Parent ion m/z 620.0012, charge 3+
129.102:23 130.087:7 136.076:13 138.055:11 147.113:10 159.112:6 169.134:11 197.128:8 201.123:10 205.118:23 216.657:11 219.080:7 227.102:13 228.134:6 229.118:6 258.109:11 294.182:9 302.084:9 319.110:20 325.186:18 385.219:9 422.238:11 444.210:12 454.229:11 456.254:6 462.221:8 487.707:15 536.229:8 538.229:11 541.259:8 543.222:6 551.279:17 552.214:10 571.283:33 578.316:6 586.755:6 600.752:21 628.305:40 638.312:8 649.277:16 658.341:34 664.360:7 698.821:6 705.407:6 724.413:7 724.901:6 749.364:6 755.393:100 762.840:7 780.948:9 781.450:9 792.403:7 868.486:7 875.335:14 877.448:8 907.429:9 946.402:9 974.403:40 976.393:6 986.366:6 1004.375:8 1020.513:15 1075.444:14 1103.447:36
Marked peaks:
ion	m/z
y(1)	147.11
y(6)	705.41
y(7)	868.49
b(7)	749.36
b(8)	877.45
y(1)-H2O	129.10
y(1)-NH3	130.09
immonium Y	136.08
Candidate sequences:
1. GMFRTVGQLYKESLTK	probable, 90%
Elemental formula: C83H136N22O24S
Calculated monoisotopic mass: 1856.9819 Da
Mass error: -0.0 ppm
Share of listed intensity explained: 9%
Species: Mus musculus
Precursor neutral mass: 1856.982 Da
Stretches of unproven order: G1-G7, K11-T15

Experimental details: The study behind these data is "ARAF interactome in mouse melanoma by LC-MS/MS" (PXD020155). The sample comes from Mus musculus. Recorded for this sample: strain: NRAS-mutated mouse melanoma cells; material: cultured melanoma cells; medium: HAM F-12 with 10% fetal bovine serum; extract: anti-ARAF immunoprecipitation, on-bead tryptic digest. The proteins had been digested by trypsin. Fragmentation: HCD; instrument: Q Exactive HF-X.